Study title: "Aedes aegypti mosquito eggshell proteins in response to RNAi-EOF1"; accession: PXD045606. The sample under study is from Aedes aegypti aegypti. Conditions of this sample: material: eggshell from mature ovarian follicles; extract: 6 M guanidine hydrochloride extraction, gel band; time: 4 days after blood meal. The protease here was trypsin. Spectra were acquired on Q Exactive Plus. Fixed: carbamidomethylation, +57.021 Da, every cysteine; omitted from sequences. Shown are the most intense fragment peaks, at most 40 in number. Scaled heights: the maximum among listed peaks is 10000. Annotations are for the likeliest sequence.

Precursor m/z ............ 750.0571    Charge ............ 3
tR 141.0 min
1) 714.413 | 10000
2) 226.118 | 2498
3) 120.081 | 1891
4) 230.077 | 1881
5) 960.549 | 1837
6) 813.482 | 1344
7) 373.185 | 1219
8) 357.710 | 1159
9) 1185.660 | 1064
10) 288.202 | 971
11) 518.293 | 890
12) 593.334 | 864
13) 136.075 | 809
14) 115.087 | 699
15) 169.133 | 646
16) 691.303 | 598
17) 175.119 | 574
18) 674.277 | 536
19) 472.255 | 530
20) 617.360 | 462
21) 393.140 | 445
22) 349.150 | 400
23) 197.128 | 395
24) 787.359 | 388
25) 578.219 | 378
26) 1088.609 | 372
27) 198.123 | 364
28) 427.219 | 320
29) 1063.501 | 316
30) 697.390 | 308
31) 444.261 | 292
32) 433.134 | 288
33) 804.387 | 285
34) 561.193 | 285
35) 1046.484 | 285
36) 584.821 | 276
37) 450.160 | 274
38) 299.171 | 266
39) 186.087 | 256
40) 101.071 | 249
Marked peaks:
ion	m/z
y1+ +R	175.12
y2+ +I	288.20
y4+ +TE	518.29
y5+ +V	617.36
y6+ +P	714.41
y6++	357.71
y7+ +V	813.48
y8+ +F	960.55
y9+ +Q	1088.61
y10+ +P	1185.66
y10++	593.33
b2+ +DN	230.08
b3+ +Y	393.14
b4+ +G	450.16
b5+ +Q	578.22
b6+ +L	691.30
b7+ +L	804.39
b10+ +TGT	1063.50
y6-NH3+	697.39
y10-NH3++	584.82
b4-NH3+	433.13
b5-NH3+	561.19
b6-NH3+	674.28
b7-NH3+	787.36
b10-NH3+	1046.48
int(VP-CO)	169.13
int(GQ)	186.09
int(VP)	197.13
int(PQ-CO)	198.12
int(PQ)	226.12
int(GQL)	299.17
int(YGQ)	349.15
int(PQF)	373.19
int(PVTE)	427.22
int(PQFV)	472.26
imm Q	101.07
imm F	120.08
imm Y	136.08
ID: DNYGQLLTGTPQFVPVTEIR
Reliability: very high
Elemental formula: C101H158N26O32; Precursor mass error: -1.8 ppm; Cleavages seen: 15 of 19; Measured neutral mass: 2247.149 Da; Order not shown by the fragments: D1-N2, T8-T10, T17-E18